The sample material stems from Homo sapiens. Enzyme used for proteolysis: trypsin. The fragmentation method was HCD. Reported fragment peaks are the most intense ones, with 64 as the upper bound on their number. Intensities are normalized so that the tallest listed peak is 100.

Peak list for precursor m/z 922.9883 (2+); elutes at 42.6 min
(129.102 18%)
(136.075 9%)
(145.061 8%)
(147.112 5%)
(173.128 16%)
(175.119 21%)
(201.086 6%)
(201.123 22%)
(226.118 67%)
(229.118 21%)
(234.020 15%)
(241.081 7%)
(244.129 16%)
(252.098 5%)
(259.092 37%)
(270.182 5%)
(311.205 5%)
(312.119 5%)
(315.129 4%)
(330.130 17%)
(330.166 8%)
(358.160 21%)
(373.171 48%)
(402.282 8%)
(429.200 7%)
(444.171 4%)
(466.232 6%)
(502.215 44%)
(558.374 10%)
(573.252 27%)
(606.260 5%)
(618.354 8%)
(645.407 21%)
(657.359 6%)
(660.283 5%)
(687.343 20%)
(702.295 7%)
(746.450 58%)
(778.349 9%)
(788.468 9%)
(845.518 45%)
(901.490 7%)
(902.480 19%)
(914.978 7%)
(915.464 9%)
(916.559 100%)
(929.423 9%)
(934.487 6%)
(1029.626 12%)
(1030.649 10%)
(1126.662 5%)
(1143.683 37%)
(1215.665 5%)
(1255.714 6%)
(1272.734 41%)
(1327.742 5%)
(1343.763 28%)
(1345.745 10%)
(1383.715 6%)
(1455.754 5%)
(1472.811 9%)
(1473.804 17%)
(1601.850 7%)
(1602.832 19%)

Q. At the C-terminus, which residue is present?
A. Lysine, written K.

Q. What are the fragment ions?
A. 147.112 -> y1 +K, 402.282 -> y3 +VR, 558.374 -> y5 +GV, 645.407 -> y6 +S, 746.450 -> y7 +T, 845.518 -> y8 +V, 916.559 -> y9 +A, 1143.683 -> y11 +NI, 1272.734 -> y12 +E, 1343.763 -> y13 +A, 1472.811 -> y14 +E, 1601.850 -> y15 +E, 145.061 -> b1 +(+43.01)-T, 244.129 -> b2 +V, 373.171 -> b3 +E, 502.215 -> b4 +E, 573.252 -> b5 +A, 702.295 -> b6 +E, 929.423 -> b8 +NI, 129.102 -> y1-H2O, 1126.662 -> y11-NH3, 1255.714 -> y12-NH3, 226.118 -> b2-H2O, 173.128 -> internal VT-CO, 201.086 -> internal EA, 201.123 -> internal VT, 229.118 -> internal VE, 241.081 -> internal EE-H2O, 259.092 -> internal EE, 312.119 -> internal EEA-H2O, 315.129 -> internal AEN, 330.130 -> internal EEA, 358.160 -> internal VEE, 429.200 -> internal VEEA, 444.171 -> internal EAEN

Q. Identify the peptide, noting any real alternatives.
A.
#1 (+43.01)-TVEEAENIAVTSGVVRK (very strong, 99%)

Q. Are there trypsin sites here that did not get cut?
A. The chain stayed uncut after R16, which makes 1.

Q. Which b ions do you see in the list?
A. b1, b2, b3, b4, b5, b6 and b8.

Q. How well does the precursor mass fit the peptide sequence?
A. The calculated m/z equals 922.9893; accordingly, the error equals -1.0 ppm.